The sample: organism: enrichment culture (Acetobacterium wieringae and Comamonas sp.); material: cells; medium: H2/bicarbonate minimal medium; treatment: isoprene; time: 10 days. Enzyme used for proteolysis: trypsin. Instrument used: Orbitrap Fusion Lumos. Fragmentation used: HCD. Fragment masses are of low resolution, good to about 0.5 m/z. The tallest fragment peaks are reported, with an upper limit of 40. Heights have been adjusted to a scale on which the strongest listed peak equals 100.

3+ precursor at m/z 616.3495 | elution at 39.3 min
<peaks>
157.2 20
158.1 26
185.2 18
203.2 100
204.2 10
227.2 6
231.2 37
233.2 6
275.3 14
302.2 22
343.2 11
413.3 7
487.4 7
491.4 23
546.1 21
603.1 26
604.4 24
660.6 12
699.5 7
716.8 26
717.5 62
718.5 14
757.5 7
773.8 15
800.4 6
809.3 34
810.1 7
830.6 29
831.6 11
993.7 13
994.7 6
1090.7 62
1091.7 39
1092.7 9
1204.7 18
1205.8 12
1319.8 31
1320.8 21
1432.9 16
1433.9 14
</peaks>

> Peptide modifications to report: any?
The answer is no.

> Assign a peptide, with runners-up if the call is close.
MVAILDNPYILITDKK
Confidence: 99%

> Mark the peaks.
a2 at 203.2, b2 at 231.2, y2 at 275.3, b3 at 302.2, y4 at 491.4, y9++ at 546.1, y10++ at 603.1, y5 at 604.4, y11++ at 660.6, y6-H2O at 699.5, y12++ at 716.8, y6 at 717.5, y6 isotope at 718.5, b7 at 757.5, y13++ at 773.8, y14++ at 809.3, y7 at 830.6, y7 isotope at 831.6, y8 at 993.7, y8 isotope at 994.7, y9 at 1090.7, y9 isotope at 1091.7, y10 at 1204.7, y10 isotope at 1205.8, y11 at 1319.8, y11 isotope at 1320.8, y12 at 1432.9, y12 isotope at 1433.9

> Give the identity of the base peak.
The identity of the m/z 203.2 peak is a2: the first 2 residues (MV), charge 1+, minus CO.

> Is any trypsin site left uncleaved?
No cut occurred after K15, so the count is 1.